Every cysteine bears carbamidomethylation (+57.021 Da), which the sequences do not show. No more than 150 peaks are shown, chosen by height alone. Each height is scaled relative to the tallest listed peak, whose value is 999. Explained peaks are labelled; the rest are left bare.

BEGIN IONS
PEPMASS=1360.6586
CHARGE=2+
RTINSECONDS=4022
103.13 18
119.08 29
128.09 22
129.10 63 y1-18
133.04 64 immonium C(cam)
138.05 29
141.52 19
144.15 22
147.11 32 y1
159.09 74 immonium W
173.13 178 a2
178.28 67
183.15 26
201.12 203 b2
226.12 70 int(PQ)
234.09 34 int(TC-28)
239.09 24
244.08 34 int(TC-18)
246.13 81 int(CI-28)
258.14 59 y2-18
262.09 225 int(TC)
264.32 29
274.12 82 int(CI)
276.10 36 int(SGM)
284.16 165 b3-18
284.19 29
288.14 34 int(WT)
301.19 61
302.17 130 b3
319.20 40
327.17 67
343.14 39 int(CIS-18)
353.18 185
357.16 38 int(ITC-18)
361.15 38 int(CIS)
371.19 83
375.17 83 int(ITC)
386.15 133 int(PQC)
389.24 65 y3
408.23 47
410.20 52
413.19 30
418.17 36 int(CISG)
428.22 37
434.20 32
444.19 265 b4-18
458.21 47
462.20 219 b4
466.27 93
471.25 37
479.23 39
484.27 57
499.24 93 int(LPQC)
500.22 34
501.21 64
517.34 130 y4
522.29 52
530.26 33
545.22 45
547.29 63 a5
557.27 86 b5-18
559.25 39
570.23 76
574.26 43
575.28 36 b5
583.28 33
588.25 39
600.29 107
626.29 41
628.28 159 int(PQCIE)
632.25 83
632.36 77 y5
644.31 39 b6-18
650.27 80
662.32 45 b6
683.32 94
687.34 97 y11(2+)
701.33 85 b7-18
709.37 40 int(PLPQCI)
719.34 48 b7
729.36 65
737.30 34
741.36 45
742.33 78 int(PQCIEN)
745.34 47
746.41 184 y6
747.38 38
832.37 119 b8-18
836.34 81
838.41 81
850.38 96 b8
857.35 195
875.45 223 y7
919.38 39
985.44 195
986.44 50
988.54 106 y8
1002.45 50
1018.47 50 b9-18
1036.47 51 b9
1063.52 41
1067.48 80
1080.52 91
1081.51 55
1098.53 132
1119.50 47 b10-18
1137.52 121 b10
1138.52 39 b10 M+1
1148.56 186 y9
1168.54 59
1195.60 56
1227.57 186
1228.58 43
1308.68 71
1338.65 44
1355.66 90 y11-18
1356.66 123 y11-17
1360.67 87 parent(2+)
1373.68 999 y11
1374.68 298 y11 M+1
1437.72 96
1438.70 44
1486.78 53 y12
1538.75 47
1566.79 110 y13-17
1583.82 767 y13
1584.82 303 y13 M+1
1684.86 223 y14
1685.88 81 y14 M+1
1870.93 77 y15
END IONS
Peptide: SITCISGMWTPLPQCIENDKLEK (prob. 99%)
Monoisotopic mass: 2719.3019 Da
Precursor mass error: +0.3 ppm
Bonds covered: 19 of 22
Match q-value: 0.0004
From protein: Complement factor H isoform X2 (CFH, A0A6P9EY91)
Protein positions: 428-450

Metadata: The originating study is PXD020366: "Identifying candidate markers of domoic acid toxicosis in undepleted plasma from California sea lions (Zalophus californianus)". Organism of origin: Zalophus californianus. Re-analysis of undepleted plasma from California sea lions with or without chronic domoic acid toxicosis, to find candidate protein markers of the disease. 31 plasma samples (14 with toxicosis, 17 without) were analysed in randomized order by label-free shotgun proteomics, with a pooled sample as technical replicate. Conditions of this sample: material: plasma, undepleted. Proteins were subjected to digestion with trypsin. Which instrument? Orbitrap Fusion Lumos.